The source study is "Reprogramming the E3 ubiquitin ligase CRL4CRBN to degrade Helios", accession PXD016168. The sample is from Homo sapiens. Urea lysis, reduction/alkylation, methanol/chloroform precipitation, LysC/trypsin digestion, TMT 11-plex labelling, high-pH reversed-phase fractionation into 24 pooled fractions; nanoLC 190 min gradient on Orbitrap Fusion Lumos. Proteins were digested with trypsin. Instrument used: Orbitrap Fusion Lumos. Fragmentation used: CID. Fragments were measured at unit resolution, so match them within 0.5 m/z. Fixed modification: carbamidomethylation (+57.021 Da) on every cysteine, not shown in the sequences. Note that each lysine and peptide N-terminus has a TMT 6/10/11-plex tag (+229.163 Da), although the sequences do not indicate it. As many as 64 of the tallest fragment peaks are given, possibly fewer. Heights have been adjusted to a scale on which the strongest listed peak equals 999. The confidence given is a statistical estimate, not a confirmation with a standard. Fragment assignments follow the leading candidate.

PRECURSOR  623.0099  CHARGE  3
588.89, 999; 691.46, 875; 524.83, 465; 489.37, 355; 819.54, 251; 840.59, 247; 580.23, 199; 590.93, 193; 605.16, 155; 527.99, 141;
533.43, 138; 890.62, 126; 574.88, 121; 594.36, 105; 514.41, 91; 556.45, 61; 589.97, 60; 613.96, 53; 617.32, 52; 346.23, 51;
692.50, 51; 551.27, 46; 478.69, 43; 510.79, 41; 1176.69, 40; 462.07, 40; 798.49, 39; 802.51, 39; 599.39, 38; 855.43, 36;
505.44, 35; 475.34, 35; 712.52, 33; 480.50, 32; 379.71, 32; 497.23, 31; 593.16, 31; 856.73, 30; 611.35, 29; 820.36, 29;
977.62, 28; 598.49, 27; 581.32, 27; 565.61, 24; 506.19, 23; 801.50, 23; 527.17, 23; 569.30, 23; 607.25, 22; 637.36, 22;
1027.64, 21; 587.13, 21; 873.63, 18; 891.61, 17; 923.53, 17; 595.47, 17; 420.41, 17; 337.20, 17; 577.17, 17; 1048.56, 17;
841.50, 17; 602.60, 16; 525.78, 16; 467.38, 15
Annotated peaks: 588.89 is b10^2+ | 691.46 is y6 | 524.83 is b9^2+ | 489.37 is b8^2+ | 819.54 is y7 | 840.59 is b7 | 580.23 is b10-H2O^2+ or b10-NH3^2+ | 890.62 is y8 | 594.36 is y5 | 514.41 is y9^2+ or y15^3+ | 346.23 is y6^2+ | 692.50 is y6 13C | 1176.69 is b10 | 798.49 is b14^2+ | 802.51 is y7-NH3 | 599.39 is b5 | 712.52 is b6 | 820.36 is y7 13C | 977.62 is b8 | 801.50 is y7-H2O | 637.36 is b11^2+ | 1027.64 is y9 | 891.61 is y8 13C | 595.47 is y5 13C | 1048.56 is b9 | 841.50 is b7 13C
Candidates, best first:
1) PGAGSLQHAQPPPQPR (confidence 99%)
Modifications: only the fixed ones
Precursor error: +0.8 ppm
Share of listed intensity explained: 70%
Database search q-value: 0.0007
Precursor neutral mass: 1866.008 Da